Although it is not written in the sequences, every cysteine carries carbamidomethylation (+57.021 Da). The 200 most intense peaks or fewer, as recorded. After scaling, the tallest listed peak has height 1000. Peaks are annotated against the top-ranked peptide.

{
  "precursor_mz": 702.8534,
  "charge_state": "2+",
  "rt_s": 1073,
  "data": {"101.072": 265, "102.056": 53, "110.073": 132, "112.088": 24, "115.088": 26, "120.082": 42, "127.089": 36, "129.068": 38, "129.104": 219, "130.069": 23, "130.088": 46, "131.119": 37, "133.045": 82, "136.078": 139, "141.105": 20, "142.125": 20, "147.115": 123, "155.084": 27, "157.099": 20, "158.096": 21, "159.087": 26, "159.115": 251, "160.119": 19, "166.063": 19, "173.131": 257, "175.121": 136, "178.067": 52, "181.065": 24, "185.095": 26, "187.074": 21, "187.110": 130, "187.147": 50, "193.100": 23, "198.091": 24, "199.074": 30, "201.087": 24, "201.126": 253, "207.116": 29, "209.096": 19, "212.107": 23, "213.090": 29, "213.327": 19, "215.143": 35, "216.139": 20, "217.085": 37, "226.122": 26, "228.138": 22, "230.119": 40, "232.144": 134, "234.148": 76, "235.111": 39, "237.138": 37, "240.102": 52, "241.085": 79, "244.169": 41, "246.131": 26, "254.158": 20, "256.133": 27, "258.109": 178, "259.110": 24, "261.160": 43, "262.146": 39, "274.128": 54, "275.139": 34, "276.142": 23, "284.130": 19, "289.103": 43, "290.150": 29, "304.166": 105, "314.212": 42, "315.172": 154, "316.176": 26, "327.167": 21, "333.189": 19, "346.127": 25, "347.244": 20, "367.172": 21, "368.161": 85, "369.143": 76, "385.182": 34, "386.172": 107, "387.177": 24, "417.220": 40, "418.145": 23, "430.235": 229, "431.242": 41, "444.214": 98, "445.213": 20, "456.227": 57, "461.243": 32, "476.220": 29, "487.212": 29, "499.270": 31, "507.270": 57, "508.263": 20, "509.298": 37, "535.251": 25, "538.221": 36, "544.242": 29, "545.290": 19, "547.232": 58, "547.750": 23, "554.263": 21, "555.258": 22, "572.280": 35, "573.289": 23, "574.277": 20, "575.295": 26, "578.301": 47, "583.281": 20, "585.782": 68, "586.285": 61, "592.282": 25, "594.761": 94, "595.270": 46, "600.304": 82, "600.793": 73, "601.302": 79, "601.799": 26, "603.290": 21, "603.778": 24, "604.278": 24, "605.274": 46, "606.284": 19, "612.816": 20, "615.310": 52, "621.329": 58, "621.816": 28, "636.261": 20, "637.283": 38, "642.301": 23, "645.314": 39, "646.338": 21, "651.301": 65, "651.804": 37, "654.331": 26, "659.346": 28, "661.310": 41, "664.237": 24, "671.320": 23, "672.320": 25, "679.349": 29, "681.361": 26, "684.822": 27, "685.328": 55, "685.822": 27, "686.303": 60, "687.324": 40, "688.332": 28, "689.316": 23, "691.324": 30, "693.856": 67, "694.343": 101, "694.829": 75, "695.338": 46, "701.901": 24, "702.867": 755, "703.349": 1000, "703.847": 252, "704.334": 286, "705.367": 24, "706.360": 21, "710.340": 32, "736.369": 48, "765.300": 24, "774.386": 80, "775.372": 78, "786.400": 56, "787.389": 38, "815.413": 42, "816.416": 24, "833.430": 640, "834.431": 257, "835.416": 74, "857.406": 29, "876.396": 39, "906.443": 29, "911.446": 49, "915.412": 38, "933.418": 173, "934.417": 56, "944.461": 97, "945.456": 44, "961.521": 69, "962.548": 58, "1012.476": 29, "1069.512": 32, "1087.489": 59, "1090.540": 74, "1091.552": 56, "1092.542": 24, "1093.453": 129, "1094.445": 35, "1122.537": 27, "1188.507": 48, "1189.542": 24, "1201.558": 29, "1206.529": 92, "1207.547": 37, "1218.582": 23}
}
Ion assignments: 147.115 = y1; 234.148 = y2; 507.270 = y4; 578.301 = y5; 679.349 = y6; 736.369 = y7; 833.430 = y8; 417.220 = y8^2; 1090.540 = y10; 1218.582 = y11; 659.346 = y12^2; 187.110 = b2; 315.172 = b3; 444.214 = b4; 572.280 = b5; 129.104 = y1-H2O; 130.088 = y1-NH3; 216.139 = y2-H2O; 815.413 = y8-H2O; 944.461 = y9-NH3; 1201.558 = y11-NH3; 600.793 = y11-H2O^2; 554.263 = b5-H2O; 555.258 = b5-NH3; 159.115 = a2; 693.856 = prec-H2O^2; 694.343 = prec-NH3^2; 256.133 = internal-PGT; 368.161 = internal-QEQ-H2O; 386.172 = internal-QEQ; 101.072 = Imm-Q; 102.056 = Imm-E; 133.045 = Imm-C(cam); 160.119 = a2 13C; 316.176 = b3 13C; 387.177 = internal-QEQ 13C; 445.213 = b4 13C; 573.289 = b5 13C; 816.416 = y8-H2O 13C; 834.431 = y8 13C; 1091.552 = y10 13C
First choice: SVQEQPGTACLSK (0.99)
PTMs: only the fixed ones
Elemental formula: C57H97N17O22S
Precursor mass error: +14.8 ppm
Backbone bonds with an ion: 11 of 12
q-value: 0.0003
Protein match: Anillin (ANLN, Q9NQW6)
Protein's organism: Homo sapiens
Cleavage: one end was not made by the enzyme

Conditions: In terms of species, the sample is from Homo sapiens. The enzyme used for digestion was trypsin. The fragmentation method was HCD, and the measurements were made on Q Exactive.